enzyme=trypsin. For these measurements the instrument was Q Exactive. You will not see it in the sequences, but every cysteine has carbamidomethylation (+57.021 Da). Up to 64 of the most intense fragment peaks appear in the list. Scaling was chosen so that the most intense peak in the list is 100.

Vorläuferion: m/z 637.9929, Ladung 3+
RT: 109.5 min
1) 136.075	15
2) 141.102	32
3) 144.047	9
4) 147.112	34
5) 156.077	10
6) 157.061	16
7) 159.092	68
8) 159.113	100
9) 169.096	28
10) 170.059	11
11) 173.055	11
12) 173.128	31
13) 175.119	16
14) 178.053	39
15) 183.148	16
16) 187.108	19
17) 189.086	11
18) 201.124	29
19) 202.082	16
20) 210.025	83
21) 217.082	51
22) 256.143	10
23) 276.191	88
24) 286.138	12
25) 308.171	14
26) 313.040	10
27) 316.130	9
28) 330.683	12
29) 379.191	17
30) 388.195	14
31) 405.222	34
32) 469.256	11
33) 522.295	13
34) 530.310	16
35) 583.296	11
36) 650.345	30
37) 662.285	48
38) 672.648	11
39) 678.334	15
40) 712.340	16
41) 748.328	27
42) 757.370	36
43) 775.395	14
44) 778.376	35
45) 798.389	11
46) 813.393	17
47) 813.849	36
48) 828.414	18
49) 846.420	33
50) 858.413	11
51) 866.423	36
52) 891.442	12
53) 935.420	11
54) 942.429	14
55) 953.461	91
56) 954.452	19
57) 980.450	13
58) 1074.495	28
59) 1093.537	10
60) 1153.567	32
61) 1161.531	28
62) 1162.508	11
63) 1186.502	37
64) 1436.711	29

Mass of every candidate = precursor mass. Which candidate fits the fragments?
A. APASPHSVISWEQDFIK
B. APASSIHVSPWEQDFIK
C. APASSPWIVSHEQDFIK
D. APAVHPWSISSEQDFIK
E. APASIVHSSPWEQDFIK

Option D: APAVHPWSISSEQDFIK.

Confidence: near certain
What each peak is: a2 at 141.102; y1 at 147.112; imm. W at 159.092; b2 at 169.096; AVH internal at 308.171; PAVH internal at 405.222; y4 at 522.295; y5 at 650.345; y13-H2O++ at 778.376; b8-H2O at 828.414; b8 at 846.420; y7 at 866.423; y8 at 953.461; y10 at 1153.567; y12 at 1436.711
Likely co-fragmented peptide: DGLMATHDEETENFFR [z=3] - b2 at 173.055; y1 at 175.119; b3 at 286.138; y3 at 469.256; y4 at 583.296; y5 at 712.340; y7 at 942.429; y9 at 1186.502